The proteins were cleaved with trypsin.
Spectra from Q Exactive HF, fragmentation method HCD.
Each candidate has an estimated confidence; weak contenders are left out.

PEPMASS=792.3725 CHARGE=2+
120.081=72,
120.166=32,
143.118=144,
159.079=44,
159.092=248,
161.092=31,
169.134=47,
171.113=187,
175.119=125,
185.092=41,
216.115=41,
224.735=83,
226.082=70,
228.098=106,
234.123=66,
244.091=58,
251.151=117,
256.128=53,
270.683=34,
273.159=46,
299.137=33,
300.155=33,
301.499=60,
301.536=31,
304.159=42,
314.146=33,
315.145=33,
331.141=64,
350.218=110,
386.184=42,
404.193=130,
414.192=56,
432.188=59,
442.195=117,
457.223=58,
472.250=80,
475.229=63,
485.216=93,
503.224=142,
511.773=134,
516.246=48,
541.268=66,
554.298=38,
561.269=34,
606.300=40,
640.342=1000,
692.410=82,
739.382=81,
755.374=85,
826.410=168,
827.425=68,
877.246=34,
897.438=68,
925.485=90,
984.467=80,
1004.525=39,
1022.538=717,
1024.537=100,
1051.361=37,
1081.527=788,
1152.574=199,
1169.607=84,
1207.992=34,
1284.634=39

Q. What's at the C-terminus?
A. Residue: arginine (R).

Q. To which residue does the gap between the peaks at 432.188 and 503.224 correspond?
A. The peaks are 71.036 apart, matching alanine (A) with residue mass 71.037.

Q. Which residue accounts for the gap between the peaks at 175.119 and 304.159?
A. The gap equals 129.040 and corresponds to glutamate (E), which has a residue mass of 129.043.

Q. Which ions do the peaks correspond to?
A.
m/z 175.119: y1 +R
m/z 304.159: y2 +E
m/z 472.250: y4 +PA
m/z 640.342: y6 +PA
m/z 755.374: y7 +D
m/z 826.410: y8 +A
m/z 897.438: y9 +A
m/z 984.467: y10 +S
m/z 1081.527: y11 +P
m/z 541.268: y11(2+)
m/z 1152.574: y12 +A
m/z 432.188: b4
m/z 503.224: b5 +A
m/z 228.098: b3-18
m/z 485.216: b5-18
m/z 161.092: a2
m/z 404.193: a4
m/z 475.229: a5
m/z 185.092: internal PS
m/z 256.128: internal APS
m/z 315.145: internal GWA
m/z 331.141: internal SGW
m/z 442.195: internal PSAAD
m/z 159.092: imm W

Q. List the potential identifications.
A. TSGWAPSAADPAPAER - 0.90
Probable co-eluting peptide: AVENFPVSGQHLER [z=2] - b2 171.113, b3 300.155, b5 561.269, y6 739.382, y8 925.485, y9 1022.538, y10 1169.607